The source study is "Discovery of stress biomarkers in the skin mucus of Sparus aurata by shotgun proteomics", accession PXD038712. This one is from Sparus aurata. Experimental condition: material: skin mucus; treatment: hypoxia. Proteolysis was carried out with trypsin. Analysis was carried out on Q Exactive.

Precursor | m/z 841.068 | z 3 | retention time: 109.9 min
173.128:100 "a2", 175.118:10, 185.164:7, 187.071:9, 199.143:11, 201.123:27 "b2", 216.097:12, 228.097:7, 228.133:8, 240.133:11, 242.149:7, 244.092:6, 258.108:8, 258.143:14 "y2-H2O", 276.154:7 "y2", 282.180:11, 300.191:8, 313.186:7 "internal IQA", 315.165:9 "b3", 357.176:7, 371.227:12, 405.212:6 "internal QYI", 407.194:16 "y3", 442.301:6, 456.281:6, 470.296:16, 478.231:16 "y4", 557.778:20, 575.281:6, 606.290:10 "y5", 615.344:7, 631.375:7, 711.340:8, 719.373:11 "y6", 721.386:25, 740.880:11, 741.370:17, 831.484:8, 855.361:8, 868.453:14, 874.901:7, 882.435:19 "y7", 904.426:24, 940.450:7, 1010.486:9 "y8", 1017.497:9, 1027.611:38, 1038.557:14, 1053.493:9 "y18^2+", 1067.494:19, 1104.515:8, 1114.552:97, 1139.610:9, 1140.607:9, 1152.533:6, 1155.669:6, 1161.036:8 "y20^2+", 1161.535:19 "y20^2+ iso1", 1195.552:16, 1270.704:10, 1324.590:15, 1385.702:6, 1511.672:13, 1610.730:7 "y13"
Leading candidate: SINTSSLAHVENEEQYIQAMEK
Assignment confidence: 0.99
Not ruled out: none close
Elemental formula: C106H169N29O40S
Monoisotopic mass: 2520.1802 Da
Cleavages seen: 11 of 21
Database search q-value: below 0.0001